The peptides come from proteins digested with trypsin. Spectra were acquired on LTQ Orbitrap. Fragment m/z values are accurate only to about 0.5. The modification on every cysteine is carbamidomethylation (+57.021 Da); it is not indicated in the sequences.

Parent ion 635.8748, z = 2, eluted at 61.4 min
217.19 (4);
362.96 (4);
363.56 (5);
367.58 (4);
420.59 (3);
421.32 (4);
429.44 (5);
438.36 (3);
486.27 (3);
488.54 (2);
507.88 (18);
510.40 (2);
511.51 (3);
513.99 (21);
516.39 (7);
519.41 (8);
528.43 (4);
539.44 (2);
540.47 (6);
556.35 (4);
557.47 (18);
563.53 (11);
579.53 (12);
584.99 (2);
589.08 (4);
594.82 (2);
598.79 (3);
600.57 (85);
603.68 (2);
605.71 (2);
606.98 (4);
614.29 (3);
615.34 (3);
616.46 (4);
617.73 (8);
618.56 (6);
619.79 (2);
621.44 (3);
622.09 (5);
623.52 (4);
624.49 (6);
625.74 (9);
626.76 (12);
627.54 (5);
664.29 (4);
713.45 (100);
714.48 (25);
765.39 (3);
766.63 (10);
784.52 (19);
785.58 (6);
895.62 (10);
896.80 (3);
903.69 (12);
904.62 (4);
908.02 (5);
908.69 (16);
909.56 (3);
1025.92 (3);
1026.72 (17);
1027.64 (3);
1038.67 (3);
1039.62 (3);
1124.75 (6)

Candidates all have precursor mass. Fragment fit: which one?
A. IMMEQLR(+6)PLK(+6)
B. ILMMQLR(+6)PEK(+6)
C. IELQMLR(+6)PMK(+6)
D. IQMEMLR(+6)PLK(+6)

A, namely IMMEQLR(+6)PLK(+6).

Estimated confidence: firm
Annotated peaks: 217.19 = a2 | 513.99 = y8^2 | 579.53 = y9^2 | 615.34 = b5-18 | 616.46 = b5-17 | 621.44 = y5-17 | 626.76 = precursor-18^2 | 766.63 = y6 | 895.62 = y7 | 896.80 = y7 13C | 908.69 = b7 | 909.56 = b7 13C | 1026.72 = y8 | 1027.64 = y8 13C